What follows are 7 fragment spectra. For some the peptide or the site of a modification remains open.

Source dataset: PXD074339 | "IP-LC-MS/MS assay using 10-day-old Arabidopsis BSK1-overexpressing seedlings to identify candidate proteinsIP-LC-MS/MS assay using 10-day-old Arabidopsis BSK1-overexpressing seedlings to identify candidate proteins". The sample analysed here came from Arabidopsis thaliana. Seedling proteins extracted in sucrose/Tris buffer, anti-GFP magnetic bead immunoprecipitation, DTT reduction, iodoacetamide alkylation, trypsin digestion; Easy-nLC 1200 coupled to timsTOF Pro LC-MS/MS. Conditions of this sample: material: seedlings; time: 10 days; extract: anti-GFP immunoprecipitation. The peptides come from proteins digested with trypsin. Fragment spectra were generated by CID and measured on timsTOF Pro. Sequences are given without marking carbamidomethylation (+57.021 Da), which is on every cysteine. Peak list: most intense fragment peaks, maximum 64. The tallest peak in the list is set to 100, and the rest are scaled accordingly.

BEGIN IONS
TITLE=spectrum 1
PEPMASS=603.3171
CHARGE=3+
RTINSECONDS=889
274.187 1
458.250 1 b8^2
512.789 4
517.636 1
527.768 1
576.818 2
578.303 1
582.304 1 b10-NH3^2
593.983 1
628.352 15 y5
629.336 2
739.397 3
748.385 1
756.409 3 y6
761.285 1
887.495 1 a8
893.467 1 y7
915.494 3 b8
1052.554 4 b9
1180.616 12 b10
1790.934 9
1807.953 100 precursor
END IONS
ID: AVRFQGQQHQPEQVR
Probability correct: 0.90
Close rivals: none found
Observed mass: 1806.929 Da; Order not fixed by the main ion series: A1-Q8, P11-R15

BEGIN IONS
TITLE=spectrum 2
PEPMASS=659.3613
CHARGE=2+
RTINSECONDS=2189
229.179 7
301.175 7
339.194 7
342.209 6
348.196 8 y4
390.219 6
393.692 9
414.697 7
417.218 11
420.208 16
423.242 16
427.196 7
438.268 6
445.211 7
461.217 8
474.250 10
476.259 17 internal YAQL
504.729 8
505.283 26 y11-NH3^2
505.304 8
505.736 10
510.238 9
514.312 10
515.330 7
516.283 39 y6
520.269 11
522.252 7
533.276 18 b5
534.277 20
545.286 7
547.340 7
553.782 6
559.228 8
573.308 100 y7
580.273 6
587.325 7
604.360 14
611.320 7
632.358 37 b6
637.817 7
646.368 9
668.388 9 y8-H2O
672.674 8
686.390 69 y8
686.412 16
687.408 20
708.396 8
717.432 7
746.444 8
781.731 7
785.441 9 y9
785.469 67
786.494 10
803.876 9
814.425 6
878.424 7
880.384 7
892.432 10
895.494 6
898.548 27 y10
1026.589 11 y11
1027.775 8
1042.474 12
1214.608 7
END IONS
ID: GYAQLVIGPAGSGK
Probability correct: 0.90
Close rivals: none found
Observed mass: 1316.708 Da; Order not fixed by the main ion series: G1-A3, P9-A10, G11-K14

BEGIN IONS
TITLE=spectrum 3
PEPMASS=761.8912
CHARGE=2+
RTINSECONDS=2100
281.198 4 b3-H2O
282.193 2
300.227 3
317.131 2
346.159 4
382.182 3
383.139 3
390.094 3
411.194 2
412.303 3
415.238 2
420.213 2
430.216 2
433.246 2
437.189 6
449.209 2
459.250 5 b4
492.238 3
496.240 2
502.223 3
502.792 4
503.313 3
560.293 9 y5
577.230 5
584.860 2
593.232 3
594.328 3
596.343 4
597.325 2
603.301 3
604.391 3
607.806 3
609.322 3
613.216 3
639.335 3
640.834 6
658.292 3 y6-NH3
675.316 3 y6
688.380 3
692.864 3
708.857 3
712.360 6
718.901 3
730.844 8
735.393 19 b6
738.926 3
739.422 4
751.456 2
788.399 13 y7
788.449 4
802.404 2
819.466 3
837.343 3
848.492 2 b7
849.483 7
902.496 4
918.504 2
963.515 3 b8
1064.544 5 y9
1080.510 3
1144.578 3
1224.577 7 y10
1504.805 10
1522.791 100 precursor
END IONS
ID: GKLCYILDGDNVR
Probability correct: 0.90
Close rivals: none found
Observed mass: 1521.768 Da; Order not fixed by the main ion series: G1-L3, Y5-I6, G9-R13

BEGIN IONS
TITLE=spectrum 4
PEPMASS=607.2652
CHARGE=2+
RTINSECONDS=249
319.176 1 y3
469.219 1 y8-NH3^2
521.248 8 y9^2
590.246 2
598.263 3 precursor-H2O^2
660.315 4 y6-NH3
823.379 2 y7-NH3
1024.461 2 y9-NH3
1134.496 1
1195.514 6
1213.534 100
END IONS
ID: GDSNYSDRGSR
Probability correct: 0.60
Close rivals: none found
Observed mass: 1212.516 Da

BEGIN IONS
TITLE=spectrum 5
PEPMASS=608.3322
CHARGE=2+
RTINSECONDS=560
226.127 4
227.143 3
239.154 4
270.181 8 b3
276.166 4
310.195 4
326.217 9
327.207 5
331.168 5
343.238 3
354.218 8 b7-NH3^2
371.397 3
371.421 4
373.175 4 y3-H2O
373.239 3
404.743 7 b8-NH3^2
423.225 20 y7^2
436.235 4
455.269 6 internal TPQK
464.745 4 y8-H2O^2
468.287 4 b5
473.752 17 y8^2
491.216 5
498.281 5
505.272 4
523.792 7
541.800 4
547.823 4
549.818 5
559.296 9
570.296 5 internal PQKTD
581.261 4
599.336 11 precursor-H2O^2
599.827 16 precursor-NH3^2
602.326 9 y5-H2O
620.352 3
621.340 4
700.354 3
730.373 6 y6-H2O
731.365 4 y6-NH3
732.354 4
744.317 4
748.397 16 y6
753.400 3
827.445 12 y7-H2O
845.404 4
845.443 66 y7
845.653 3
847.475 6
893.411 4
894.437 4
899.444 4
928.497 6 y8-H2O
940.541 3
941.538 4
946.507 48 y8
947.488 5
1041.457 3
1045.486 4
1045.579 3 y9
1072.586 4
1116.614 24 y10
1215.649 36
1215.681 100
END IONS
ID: VAVTPQKTDEK
Probability correct: 0.90
Close rivals: none found
Observed mass: 1214.650 Da; Order not fixed by the main ion series: Q6-K11

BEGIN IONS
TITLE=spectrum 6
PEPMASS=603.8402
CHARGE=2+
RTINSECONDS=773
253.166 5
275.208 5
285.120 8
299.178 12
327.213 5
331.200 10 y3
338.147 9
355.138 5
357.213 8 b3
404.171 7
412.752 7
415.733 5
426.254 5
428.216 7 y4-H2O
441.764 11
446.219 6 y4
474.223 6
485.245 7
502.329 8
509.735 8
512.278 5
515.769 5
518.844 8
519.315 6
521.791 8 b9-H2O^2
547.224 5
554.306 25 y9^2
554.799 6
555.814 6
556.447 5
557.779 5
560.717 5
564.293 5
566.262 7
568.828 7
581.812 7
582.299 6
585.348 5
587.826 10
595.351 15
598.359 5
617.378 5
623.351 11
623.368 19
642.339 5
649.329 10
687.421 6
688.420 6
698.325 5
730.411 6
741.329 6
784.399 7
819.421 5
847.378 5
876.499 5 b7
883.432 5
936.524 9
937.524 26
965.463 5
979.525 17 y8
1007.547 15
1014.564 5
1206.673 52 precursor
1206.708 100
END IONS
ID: VKEYLKDPSK
Probability correct: 0.90
Close rivals: none found
Observed mass: 1205.666 Da; Order not fixed by the main ion series: Y4-K6, P8-K10

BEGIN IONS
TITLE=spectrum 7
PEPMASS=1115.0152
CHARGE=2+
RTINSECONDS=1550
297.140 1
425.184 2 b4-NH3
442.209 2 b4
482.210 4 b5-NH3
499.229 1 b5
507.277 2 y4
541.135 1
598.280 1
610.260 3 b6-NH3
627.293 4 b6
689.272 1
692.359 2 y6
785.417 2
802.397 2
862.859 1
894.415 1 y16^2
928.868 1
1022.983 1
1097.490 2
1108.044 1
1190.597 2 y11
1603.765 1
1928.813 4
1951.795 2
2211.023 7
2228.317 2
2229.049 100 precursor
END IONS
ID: QGQQGQPWEGQGQQGQQGFR
Probability correct: 0.90
Close rivals: none found
Observed mass: 2228.016 Da; Order not fixed by the main ion series: Q1-Q4, P7-E9, G10-Q14, G15-Q16, Q17-R20